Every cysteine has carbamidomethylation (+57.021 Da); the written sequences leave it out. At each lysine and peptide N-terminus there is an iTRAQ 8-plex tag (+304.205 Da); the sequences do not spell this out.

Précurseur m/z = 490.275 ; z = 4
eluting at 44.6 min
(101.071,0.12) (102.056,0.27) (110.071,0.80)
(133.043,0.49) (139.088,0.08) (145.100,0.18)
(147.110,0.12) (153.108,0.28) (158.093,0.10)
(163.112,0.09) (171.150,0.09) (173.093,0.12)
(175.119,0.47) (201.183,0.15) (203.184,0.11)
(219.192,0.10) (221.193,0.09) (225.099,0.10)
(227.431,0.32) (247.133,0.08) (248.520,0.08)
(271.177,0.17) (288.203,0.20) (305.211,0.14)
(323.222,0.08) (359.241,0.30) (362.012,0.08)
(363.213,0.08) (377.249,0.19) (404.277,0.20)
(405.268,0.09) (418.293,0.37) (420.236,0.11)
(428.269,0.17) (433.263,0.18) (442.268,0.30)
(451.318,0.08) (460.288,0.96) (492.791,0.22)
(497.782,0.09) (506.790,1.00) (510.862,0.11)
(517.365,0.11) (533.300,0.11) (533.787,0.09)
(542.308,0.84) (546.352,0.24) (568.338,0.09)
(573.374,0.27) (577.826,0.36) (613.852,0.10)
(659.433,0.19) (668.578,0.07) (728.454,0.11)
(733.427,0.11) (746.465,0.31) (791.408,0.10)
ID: LQISHEAAACITALR
How sure: confident
Lower-ranked matches: none
Molecular formula: C77[13C]7H144N25[15N]O25S
Monoisotopic mass: 1957.0722 Da
Share of listed intensity explained: 69%
Precursor neutral mass: 1957.071 Da
Residues whose order the peaks leave open: A9-C10
Fragment assignments: imm. Q at 101.07 | imm. E at 102.06 | imm. H at 110.07 | imm. C(cam) at 133.04 | y1-NH3 at 158.09 | int. TA at 173.09 | y1 at 175.12 | int. SH at 225.10 | y2-NH3 at 271.18 | y2 at 288.20 | tag ion at 305.21 | y3 at 359.24 | b1 at 418.29 | b5-H2O++ at 433.26 | b5++ at 442.27 | y4 at 460.29 | b6-H2O++ at 497.78 | b6++ at 506.79 | b7-H2O++ at 533.30 | b7++ at 542.31 | b2 at 546.35 | y5 at 573.37 | b8++ at 577.83 | b3 at 659.43 | b4-H2O at 728.45 | b4 at 746.47

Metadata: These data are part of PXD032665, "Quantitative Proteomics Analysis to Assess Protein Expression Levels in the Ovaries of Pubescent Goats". Sample origin: Capra hircus. Sample conditions: strain: Anhui white goat; material: ovary; itraq mix: prepubertal and pubertal ovaries. The sample was digested using trypsin. The mass spectrometer was Q Exactive HF.